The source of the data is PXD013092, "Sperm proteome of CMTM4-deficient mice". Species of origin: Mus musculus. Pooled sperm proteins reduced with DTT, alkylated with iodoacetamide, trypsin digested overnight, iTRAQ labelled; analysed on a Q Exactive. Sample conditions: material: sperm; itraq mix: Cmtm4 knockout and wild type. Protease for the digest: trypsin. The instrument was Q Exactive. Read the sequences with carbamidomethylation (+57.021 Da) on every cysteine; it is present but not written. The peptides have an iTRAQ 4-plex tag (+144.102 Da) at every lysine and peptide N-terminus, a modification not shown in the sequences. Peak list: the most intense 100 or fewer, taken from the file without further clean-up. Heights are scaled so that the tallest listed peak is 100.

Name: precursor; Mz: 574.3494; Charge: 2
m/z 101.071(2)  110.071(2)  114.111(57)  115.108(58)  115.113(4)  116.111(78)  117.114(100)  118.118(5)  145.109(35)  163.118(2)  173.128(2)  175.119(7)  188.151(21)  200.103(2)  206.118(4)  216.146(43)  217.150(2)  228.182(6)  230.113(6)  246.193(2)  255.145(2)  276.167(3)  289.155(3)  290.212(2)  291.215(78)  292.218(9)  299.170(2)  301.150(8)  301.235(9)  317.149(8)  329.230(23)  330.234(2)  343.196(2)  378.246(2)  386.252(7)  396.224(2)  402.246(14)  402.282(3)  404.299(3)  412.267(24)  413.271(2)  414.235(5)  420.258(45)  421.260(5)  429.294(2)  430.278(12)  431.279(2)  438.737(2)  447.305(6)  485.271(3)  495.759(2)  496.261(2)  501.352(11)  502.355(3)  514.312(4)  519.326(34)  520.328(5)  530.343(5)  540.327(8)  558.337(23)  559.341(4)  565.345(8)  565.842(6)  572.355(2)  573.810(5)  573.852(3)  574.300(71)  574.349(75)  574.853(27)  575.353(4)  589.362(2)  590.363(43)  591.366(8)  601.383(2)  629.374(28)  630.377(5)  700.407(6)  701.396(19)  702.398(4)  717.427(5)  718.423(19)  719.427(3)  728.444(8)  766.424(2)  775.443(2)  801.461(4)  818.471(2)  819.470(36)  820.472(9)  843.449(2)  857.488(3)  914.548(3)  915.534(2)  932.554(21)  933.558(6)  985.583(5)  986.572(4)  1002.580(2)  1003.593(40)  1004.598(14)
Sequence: ALTQAVEK
Confidence: very high, 99%
Other possibilities: none found
Mods: only the fixed ones
Formula: C45[13C]6H90N12[15N]2O15
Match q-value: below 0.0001
Source protein: Predicted gene, 61592 (Gm61592, A0ABA7IW14)
Protein positions: 283-290
Protein's organism: Mus musculus
Neutral mass: 1146.684 Da
Interpreted peaks:
101.071: Imm-Q
114.111: reporter ion
115.108: reporter ion
115.113: reporter ion
116.111: reporter ion
117.114: reporter ion
118.118: reporter ion isotope
145.109: whole tag
188.151: a1
200.103: internal QA
216.146: b1
217.150: b1 isotope
230.113: internal TQ
291.215: y1
292.218: y1 isotope
299.170: internal QAV
301.150: internal TQA
301.235: a2
329.230: b2
330.234: b2 isotope
343.196: internal LTQ
402.246: y2-H2O
402.282: a3
412.267: b3-H2O
413.271: b3-H2O isotope
414.235: internal LTQA
420.258: y2
421.260: y2 isotope
430.278: b3
431.279: b3 isotope
519.326: y3
520.328: y3 isotope
530.343: a4
540.327: b4-H2O
558.337: b4
559.341: b4 isotope
565.345: p-H2O++
565.842: p-H2O++ isotope
572.355: y4-H2O
574.349: p++
574.853: p++ isotope
575.353: p++ 2nd isotope
590.363: y4
591.366: y4 isotope
601.383: a5
629.374: b5
630.377: b5 isotope
700.407: y5-H2O
701.396: y5-NH3
702.398: y5-NH3 isotope
718.423: y5
719.427: y5 isotope
728.444: b6
801.461: y6-H2O
819.470: y6
820.472: y6 isotope
857.488: b7
914.548: y7-H2O
915.534: y7-NH3
932.554: y7
933.558: y7 isotope